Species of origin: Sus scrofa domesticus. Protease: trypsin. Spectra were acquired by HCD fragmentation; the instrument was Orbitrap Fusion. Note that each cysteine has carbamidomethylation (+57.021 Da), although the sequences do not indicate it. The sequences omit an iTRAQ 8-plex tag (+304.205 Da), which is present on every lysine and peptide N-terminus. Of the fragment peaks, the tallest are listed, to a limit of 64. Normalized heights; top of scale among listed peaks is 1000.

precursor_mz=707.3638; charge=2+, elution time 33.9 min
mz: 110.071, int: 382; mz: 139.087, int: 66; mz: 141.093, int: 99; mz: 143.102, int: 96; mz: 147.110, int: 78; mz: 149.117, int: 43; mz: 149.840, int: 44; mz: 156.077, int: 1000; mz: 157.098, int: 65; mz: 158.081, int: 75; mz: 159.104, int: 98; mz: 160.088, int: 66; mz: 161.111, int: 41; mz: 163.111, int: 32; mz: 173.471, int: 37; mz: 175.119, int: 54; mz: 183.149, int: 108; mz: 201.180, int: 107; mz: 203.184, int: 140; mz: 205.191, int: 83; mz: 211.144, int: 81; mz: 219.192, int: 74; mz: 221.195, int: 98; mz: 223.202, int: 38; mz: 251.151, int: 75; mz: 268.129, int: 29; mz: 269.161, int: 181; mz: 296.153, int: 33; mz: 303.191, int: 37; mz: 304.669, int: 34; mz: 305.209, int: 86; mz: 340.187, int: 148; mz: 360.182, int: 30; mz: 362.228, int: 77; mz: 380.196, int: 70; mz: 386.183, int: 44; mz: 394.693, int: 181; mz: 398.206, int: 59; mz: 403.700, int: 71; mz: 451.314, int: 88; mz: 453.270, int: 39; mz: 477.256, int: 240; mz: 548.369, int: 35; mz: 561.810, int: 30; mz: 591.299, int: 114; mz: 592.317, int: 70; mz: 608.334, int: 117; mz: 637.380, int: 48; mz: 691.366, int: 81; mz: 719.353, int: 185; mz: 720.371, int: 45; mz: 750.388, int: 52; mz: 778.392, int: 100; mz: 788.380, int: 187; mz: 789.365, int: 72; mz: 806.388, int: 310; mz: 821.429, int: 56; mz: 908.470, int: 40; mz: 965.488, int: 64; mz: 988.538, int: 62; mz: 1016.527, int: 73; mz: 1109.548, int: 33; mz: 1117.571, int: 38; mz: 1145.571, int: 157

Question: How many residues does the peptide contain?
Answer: Residue count: 10.

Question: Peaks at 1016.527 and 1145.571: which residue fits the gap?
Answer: It works out to 129.044, which fits glutamate (E) (residue mass 129.043).

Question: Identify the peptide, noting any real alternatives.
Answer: {"GDNQSPIELH": 0.99}

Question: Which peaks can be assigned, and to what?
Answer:
ion	m/z
y1	156.077
immonium H	110.071
b5	806.388
b2	477.256
b5-H2O	788.380
b4	719.353
y2	269.161
b8	1145.571
y5	608.334
b3	591.299
internal-PI-CO	183.149
a5	778.392
intact tag	305.209
a4	691.366
internal-PI	211.144
b1	362.228
y2-H2O	251.151
b7	1016.527
b5-NH3	789.365
y7-NH3++	403.700
y3-H2O	380.196
y3	398.206
internal-PIEL	453.270
a8	1117.571
y5++	304.669

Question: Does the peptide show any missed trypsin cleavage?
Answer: Missed cleavages: none.